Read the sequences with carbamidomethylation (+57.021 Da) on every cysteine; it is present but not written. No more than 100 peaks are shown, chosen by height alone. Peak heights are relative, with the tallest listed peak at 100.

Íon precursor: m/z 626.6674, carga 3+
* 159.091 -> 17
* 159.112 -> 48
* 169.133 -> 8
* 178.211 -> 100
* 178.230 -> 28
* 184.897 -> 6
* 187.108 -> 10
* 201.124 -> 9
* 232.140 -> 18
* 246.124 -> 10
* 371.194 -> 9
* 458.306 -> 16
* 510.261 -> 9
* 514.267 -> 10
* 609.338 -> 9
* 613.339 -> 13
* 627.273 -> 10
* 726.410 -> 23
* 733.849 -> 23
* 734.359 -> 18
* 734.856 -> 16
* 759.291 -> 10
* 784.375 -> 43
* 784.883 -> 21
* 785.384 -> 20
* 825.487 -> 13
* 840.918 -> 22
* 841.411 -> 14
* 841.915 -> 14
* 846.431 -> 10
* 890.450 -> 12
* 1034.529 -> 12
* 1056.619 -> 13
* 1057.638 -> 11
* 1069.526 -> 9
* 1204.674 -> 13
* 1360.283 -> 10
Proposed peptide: SVSWSQFNK[GG]EILLGR
P(correct): 0.90
PTMs: a diglycine remnant of ubiquitin on K9
Monoisotopic mass: 1876.9795 Da
Bond coverage: 4 of 14
Protein: Signal transducer and activator of transcription 6 (STAT6, P42226)
Location: 496-510
Species: Homo sapiens
Measured neutral mass: 1876.980 Da
Order not fixed by the main ion series: S1-V2, S3-F7, N8-I11, G14-R15
Fragment ions:
* 159.091 = imm. W
* 159.112 = a2+
* 187.108 = b2+
* 232.140 = y2+
* 458.306 = y4+
* 846.431 = y13++
* 1056.619 = y8+

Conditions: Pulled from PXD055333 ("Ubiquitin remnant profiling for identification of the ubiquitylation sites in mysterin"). The biological material was derived from Homo sapiens. Experimental condition: strain: HEK293T; material: cells; genotype: mysterin RING finger mutant (H4014N) overexpression; extract: K-ε-GG ubiquitin remnant peptide enrichment. Peptides were generated by digestion with trypsin. How were the spectra acquired? On Orbitrap Fusion Lumos, using HCD.